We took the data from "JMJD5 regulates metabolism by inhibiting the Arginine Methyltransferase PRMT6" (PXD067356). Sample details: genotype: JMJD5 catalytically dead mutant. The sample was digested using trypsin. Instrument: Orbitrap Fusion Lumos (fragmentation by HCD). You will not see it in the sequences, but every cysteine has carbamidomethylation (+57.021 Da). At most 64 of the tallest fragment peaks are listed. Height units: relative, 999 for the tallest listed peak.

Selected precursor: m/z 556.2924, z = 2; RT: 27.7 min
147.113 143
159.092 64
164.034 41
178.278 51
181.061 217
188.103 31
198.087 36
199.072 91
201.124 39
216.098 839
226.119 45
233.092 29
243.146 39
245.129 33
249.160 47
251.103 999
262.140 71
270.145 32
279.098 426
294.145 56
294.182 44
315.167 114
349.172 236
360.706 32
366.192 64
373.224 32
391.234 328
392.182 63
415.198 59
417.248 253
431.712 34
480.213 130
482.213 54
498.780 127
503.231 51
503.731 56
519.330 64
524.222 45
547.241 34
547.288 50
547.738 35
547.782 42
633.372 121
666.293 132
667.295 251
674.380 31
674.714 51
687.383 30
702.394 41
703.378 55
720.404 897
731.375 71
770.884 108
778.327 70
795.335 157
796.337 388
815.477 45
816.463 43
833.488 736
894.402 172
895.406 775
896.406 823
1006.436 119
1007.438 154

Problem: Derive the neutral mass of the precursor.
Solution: 1110.570 Da, found by subtracting 1.00728 from the m/z and multiplying the difference by 2.

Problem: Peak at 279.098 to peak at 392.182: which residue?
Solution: Measured gap 113.084 versus residue mass 113.084: a match to leucine or isoleucine (L/I).

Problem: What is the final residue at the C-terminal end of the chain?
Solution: K, lysine.

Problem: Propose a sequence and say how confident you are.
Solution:
1. DYLSNKPFK [very high]

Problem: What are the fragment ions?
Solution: {"a_2+": 251.10, "y_6+": 720.40, "y_7+": 833.49, "b_2+": 279.10, "y_3+": 391.23, "y_7++": 417.25, "y_1+": 147.11, "y_8++": 498.78, "y_5+": 633.37, "y_4+": 519.33, "b_3+": 392.18, "y_6-NH3+": 703.38, "p-H2O++": 547.29, "y_7-H2O+": 815.48, "y_2+": 294.18, "y_7-NH3+": 816.46, "p-NH3++": 547.78, "y_6-H2O+": 702.39, "internal-NK": 243.15, "internal-LS": 201.12, "internal-PF": 245.13, "y_3-H2O+": 373.22, "y_6++": 360.71}
Likely co-fragmented peptide: SQVEWMSDK, 2+, precursor 555.25. Ions: b_2+ 216.10, y_2+ 262.14, b_3+ 315.17, y_3+ 349.17, y_4+ 480.21, y_5+ 666.29, y_6+ 795.34, y_7+ 894.40